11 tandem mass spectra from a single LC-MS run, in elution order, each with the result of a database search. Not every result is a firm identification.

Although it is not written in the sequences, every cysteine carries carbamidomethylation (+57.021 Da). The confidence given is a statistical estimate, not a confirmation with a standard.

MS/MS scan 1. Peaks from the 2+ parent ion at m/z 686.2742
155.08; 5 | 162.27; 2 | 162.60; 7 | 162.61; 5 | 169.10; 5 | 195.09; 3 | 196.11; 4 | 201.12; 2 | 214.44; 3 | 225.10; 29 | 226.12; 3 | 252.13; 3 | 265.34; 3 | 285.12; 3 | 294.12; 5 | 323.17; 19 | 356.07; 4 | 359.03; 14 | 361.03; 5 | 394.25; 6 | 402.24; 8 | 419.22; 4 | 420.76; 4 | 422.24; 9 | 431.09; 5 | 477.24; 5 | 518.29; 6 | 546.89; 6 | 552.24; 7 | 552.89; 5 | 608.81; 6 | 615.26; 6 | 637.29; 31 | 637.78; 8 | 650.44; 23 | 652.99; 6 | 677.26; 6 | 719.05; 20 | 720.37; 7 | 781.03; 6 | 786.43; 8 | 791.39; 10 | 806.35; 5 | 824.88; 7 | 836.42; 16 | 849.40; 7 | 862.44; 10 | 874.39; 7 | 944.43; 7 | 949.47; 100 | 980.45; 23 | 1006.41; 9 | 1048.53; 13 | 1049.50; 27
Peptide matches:
1) SHS[+79.9663]MEAMVGSQK: 85%
2) S[+79.9663]HSMEAMVGSQK: 15%
Ions assigned for the leading candidate: 225.10 -> b2+, 294.12 -> b3-H3PO4+, 419.22 -> y4+, 518.29 -> y5+, 637.29 -> precursor-H3PO4++, 677.26 -> precursor-H2O++, 720.37 -> y7+, 980.45 -> y9+

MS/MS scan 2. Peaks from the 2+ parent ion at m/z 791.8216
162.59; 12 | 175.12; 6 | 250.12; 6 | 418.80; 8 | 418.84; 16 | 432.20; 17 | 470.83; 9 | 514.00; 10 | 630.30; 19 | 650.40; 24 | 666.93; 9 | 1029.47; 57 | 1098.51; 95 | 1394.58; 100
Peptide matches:
1) GMPTS[+79.9663]PSQSPTPCR: 85%
Ions assigned: 175.12 -> y1+, 432.20 -> y3+, 630.30 -> y5+, 1029.47 -> y9+, 1098.51 -> y10-H3PO4+, 1394.58 -> y12+

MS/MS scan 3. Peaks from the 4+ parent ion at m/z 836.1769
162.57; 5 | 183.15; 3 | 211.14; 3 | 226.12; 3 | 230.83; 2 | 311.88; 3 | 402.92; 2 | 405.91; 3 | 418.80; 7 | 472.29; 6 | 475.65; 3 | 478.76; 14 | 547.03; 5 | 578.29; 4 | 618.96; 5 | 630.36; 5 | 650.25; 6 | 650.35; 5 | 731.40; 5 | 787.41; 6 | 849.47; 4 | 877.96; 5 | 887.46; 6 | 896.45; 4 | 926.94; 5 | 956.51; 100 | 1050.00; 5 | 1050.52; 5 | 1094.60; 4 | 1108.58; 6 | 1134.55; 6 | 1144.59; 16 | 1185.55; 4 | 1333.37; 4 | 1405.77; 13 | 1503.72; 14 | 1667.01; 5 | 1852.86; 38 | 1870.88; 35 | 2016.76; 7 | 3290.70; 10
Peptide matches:
1) IRPVSNRLS[+79.9663]LGDDPNSSPLVSTPQTSAPLSR: 35%
2) IRPVS[+79.9663]NRLSLGDDPNSSPLVSTPQTSAPLSR: 20%
Ions assigned for the leading candidate: 183.15 -> internal PL-CO, 211.14 -> internal PL, 226.12 -> internal PQ, 472.29 -> y4+, 478.76 -> y9++, 630.36 -> y6+, 650.35 -> b6-NH3+, 731.40 -> y7+, 956.51 -> y9+, 1050.00 -> b19++, 1134.55 -> b21-NH3++, 1144.59 -> y11+, 1405.77 -> b13-H3PO4+, 1503.72 -> b13+, 1870.88 -> b17-H2O+

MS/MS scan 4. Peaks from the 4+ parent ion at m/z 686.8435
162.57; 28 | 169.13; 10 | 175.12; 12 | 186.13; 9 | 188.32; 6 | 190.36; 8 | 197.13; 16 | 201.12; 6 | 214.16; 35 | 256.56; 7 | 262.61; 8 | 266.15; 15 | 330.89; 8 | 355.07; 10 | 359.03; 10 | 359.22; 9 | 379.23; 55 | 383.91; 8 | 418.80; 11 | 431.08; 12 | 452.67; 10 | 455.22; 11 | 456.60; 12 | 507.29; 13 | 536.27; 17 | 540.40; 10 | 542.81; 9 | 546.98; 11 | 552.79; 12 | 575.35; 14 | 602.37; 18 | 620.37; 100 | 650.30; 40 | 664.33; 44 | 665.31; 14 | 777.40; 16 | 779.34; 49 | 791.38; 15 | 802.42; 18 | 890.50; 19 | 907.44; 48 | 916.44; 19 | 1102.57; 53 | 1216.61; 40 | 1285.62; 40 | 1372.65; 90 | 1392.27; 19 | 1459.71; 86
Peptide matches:
1) QIPPALPVSGNLSS[+79.9663]SNPDLLQSHHR: 35%
2) QIPPALPVSGNLSSS[+79.9663]NPDLLQSHHR: 35%
3) QIPPALPVSGNLS[+79.9663]SSNPDLLQSHHR: 20%
Ions assigned for the leading candidate: 169.13 -> internal PV-CO, 175.12 -> y1+, 197.13 -> internal PV, 201.12 -> internal LS, 214.16 -> a2+, 266.15 -> internal PPA, 379.23 -> internal IPPA, 507.29 -> b5+, 536.27 -> y4+, 575.35 -> internal PPALPV, 602.37 -> b6-H2O+, 620.37 -> b6+, 664.33 -> y5+, 777.40 -> y6+, 779.34 -> y13++, 890.50 -> y7+, 1102.57 -> y9+, 1216.61 -> y10+, 1285.62 -> b24++, 1459.71 -> y13-H3PO4+

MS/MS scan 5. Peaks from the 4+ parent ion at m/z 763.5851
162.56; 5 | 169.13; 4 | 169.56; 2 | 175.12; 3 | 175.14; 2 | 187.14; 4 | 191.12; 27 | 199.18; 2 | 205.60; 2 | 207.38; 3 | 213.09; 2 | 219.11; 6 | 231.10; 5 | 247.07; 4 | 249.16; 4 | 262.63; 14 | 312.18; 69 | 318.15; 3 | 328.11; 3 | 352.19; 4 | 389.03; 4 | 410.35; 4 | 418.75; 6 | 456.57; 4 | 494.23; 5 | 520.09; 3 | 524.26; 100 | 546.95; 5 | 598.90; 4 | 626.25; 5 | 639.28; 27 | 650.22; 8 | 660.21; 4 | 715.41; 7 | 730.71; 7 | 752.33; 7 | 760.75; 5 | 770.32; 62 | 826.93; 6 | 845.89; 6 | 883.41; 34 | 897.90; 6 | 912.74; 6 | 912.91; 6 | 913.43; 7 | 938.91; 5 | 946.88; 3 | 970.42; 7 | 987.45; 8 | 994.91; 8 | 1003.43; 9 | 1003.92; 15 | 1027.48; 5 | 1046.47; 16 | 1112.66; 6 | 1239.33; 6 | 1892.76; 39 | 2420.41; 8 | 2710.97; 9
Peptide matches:
1) AFYDS[+79.9663]EEERKVEQSNLYIMDPDHR: 45%
2) AFYDSEEERKVEQS[+79.9663]NLYIMDPDHR: 40%
3) AFY[+79.9663]DSEEERKVEQSNLYIMDPDHR: 5%
Ions assigned for the leading candidate: 175.12 -> y1+, 191.12 -> a2+, 213.09 -> internal DP, 219.11 -> b2+, 247.07 -> internal MD, 262.63 -> y4++, 312.18 -> y2+, 328.11 -> internal DPD, 524.26 -> y4+, 639.28 -> y5+, 770.32 -> y6+, 883.41 -> y7+, 897.90 -> b15-H3PO4++, 946.88 -> b15++, 994.91 -> b16-NH3++, 1003.43 -> b16++, 1046.47 -> y8+, 1892.76 -> b15+

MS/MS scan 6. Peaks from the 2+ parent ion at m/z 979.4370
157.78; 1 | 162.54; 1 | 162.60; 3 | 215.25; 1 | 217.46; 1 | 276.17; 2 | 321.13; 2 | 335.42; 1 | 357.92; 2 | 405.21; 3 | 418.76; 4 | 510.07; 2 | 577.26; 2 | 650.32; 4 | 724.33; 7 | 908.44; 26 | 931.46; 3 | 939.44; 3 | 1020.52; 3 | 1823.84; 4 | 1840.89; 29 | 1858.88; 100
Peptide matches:
1) ALLDQLMGTS[+79.9663]RDGDETR: 60%
2) ALLDQLMGT[+79.9663]SRDGDETR: 30%
Ions assigned for the leading candidate: 276.17 -> y2+, 405.21 -> y3+, 577.26 -> y5+, 724.33 -> y13-H3PO4++

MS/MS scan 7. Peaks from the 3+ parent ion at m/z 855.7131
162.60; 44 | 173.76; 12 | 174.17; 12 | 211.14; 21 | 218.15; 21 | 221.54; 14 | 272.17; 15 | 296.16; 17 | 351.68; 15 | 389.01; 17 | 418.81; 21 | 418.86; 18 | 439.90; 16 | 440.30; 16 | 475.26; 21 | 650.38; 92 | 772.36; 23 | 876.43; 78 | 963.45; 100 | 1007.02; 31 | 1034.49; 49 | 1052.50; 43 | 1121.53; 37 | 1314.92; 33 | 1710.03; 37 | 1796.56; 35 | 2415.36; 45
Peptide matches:
1) FLSTGAGPGS[+79.9663]PTSGFSASSQADWAAK: 30%
2) FLSTGAGPGSPTS[+79.9663]GFSASSQADWAAK: 10%
3) FLS[+79.9663]TGAGPGSPTSGFSASSQADWAAK: 5%
4) FLSTGAGPGSPT[+79.9663]SGFSASSQADWAAK: 5%
Ions assigned for the leading candidate: 218.15 -> y2+, 475.26 -> y4+, 772.36 -> y7-NH3+, 876.43 -> y8+, 963.45 -> y9+, 1034.49 -> y10+

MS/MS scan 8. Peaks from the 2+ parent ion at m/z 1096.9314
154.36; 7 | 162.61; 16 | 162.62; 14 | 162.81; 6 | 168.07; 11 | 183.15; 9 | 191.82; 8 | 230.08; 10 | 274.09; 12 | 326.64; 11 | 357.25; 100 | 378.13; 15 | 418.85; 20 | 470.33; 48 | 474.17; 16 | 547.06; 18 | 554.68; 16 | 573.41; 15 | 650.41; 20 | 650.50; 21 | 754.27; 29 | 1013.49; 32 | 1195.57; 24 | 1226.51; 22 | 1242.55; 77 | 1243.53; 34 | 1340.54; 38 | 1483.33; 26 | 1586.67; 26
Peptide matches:
1) GGDFDDFVNDDS[+79.9663]DEDLPIK: 90%
Ions assigned: 230.08 -> b3+, 357.25 -> y3+, 378.13 -> internal DFD, 470.33 -> y4+, 474.17 -> b5-H2O+, 754.27 -> b7+, 1013.49 -> y9-H3PO4+, 1242.55 -> y11-H3PO4+, 1340.54 -> y11+, 1586.67 -> y13+

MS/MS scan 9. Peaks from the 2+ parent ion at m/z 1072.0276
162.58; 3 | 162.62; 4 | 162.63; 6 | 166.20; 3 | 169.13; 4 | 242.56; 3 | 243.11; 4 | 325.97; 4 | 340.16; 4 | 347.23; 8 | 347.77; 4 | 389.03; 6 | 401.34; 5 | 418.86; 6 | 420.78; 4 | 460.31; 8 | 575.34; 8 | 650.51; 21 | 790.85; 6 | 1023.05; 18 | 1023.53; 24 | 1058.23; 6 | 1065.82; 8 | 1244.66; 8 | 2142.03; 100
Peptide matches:
1) GANPVFSKS[+79.9663]MENLLDITVK: 80%
2) GANPVFS[+79.9663]KSMENLLDITVK: 10%
Ions assigned for the leading candidate: 243.11 -> b3+, 340.16 -> b4+, 347.23 -> y3+, 460.31 -> y4+, 575.34 -> y5+, 1023.05 -> precursor-H3PO4++, 1244.66 -> y11-H3PO4+

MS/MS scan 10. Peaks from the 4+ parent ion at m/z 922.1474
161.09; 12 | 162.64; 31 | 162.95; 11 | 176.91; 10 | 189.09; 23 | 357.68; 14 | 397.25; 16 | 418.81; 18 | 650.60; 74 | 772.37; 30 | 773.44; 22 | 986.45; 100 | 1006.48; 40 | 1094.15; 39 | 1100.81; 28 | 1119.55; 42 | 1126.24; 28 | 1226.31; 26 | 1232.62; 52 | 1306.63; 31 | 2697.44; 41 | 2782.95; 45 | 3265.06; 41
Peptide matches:
1) TSTS[+79.9663]SWSEEPAHSNMDISTGHMILAYMEDHLK: 10%
2) TSTSS[+79.9663]WSEEPAHSNMDISTGHMILAYMEDHLK: 10%
3) TSTSSWS[+79.9663]EEPAHSNMDISTGHMILAYMEDHLK: 10%
4) TSTSSWSEEPAHSNMDIS[+79.9663]TGHMILAYMEDHLK: 10%
Ions assigned for the leading candidate: 161.09 -> a2+, 189.09 -> b2+, 397.25 -> y3+, 772.37 -> y6+, 1006.48 -> y8+, 1119.55 -> y9+, 1232.62 -> y10+

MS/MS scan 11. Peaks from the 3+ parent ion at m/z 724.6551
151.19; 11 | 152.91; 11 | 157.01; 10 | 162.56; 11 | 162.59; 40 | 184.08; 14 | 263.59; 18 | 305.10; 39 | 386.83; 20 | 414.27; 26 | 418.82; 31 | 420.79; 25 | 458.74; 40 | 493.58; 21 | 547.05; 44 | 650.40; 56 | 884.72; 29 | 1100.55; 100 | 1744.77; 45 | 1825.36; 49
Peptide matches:
1) [+42.0106]-MMLS[+79.9663]SSVDVPSPGGMSAVAAR: 20%
2) [+42.0106]-MMLSS[+79.9663]SVDVPSPGGMSAVAAR: 20%
3) [+42.0106]-MMLSSS[+79.9663]VDVPSPGGMSAVAAR: 15%
Ions assigned for the leading candidate: 305.10 -> b2+, 458.74 -> y10++, 1100.55 -> y12+

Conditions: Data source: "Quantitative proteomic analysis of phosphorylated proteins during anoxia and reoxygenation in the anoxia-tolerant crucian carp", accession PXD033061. Sample organism: Carassius carassius. Sample conditions: material: brain; extract: phosphopeptides (TiO2 enrichment). The proteins had been digested by trypsin. The instrument in this experiment was Q Exactive.